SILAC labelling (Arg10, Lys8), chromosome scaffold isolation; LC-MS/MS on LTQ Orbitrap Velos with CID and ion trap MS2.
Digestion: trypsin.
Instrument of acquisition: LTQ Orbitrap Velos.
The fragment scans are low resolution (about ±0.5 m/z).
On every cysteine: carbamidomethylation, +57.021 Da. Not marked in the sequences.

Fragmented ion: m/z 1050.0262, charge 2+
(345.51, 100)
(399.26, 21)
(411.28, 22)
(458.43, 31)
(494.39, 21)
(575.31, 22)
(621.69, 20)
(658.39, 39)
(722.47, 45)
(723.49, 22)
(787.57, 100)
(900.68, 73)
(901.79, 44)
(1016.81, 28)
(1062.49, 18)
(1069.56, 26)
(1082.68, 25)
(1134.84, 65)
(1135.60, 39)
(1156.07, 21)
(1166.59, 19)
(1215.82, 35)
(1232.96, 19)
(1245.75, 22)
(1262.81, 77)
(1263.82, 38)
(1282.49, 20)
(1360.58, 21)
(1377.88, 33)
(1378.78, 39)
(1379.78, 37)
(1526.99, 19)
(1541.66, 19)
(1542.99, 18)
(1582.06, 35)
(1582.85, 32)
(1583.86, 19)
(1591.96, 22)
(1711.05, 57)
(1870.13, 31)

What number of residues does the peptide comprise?
Residues: 18.

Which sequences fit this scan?
FLQEGFDQSFIEEAILGR
ID confidence: very strong

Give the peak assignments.
y3+	345.51
y4+	458.43
y6+	658.39
y7+	787.57
y8+	900.68
y10+	1134.84
y11+	1262.81
y12+	1377.88
y14+	1582.06
y15+	1711.05
b5+	575.31
b6+	722.47
y11-NH3+	1245.75
b6+ iso1	723.49
y8+ iso1	901.79
y11+ iso1	1263.82

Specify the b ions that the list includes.
b5 and b6.

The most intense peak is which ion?
m/z 787.57 corresponds to y7+, i.e. the last 7 residues (EEAILGR), charge 1+.